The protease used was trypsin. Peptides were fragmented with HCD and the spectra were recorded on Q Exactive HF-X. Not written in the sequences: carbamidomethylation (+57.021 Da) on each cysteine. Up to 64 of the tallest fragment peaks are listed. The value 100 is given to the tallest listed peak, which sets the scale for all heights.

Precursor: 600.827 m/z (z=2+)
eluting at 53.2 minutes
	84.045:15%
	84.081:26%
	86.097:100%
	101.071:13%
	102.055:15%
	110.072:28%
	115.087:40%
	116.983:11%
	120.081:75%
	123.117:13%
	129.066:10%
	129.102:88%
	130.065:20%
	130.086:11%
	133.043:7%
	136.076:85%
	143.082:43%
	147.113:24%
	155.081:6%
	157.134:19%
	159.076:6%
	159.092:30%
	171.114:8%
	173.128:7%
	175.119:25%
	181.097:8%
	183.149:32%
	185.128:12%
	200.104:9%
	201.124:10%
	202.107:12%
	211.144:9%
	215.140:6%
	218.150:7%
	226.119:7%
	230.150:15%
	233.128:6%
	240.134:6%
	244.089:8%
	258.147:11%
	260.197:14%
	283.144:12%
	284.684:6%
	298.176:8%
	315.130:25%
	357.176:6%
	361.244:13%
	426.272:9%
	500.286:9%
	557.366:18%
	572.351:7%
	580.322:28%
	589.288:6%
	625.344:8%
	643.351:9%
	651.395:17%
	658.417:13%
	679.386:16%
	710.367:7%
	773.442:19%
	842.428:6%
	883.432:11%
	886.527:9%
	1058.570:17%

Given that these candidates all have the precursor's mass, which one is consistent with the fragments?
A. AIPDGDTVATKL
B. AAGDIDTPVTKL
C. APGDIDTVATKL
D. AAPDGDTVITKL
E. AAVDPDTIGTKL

(B)
b and y ions matched to peaks: 3 for A, 10 for B, 3 for C, 5 for D and 5 for E.

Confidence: 0.99
Peak annotations:
| m/z | ion |
|---|---|
| 260.197 | y2 |
| 361.244 | y3 |
| 557.366 | y5 |
| 658.417 | y6 |
| 773.442 | y7 |
| 886.527 | y8 |
| 1058.570 | y10 |
| 143.082 | b2 |
| 200.104 | b3 |
| 315.130 | b4 |
| 115.087 | a2 |
| 298.176 | TPV internal |
| 357.176 | AGDI internal |
| 426.272 | PVTK internal |
| 84.081 | immonium K-NH3 |
| 86.097 | immonium L/I |